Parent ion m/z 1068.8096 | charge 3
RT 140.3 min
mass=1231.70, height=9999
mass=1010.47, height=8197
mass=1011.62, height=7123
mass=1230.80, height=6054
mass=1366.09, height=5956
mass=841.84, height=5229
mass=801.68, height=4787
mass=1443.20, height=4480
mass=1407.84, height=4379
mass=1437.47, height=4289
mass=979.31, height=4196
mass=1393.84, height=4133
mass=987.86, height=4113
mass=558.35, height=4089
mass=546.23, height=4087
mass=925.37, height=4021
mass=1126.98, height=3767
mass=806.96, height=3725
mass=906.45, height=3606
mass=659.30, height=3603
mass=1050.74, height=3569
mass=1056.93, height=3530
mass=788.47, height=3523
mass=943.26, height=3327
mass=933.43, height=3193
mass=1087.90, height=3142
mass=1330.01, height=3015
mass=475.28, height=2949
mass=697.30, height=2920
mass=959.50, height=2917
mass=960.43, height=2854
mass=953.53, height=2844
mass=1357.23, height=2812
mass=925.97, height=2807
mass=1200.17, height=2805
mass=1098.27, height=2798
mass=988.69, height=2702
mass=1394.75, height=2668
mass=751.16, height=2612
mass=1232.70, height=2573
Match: DGHGPAWANSLFEDNAEYGYGM[+15.9949]FLATAQR [0.90]
Modified residues: oxidation on M22 | Elemental formula: C142H198N38O46S | Calculated mass: 3203.4043 Da | Intensity explained: 37% | Backbone bonds with an ion: 9 of 28 | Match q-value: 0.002 | Neutral mass: 3203.407 Da
Peak identities: 475.28: y4, 546.23: y5, 659.30: y6, 953.53: y8, 1010.47: y9, 1230.80: y11, 1393.84: y12, 697.30: y12^2, 841.84: b16^2, 987.86: b18^2, 1200.17: b22^2, 1330.01: b24^2, 906.45: b9 or b17^2, 1098.27: b20^2 or y19-17^2, 1394.75: y12+i

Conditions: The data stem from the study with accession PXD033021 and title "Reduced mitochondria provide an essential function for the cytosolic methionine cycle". Taxonomy: Paratrimastix pyriformis. Recorded for this sample: material: cells; tmt channels: differential centrifugation subcellular fractions (LOPIT). Proteins were subjected to digestion with trypsin. These are CID spectra acquired on Orbitrap Fusion. Fragment masses are of low resolution, good to about 0.5 m/z.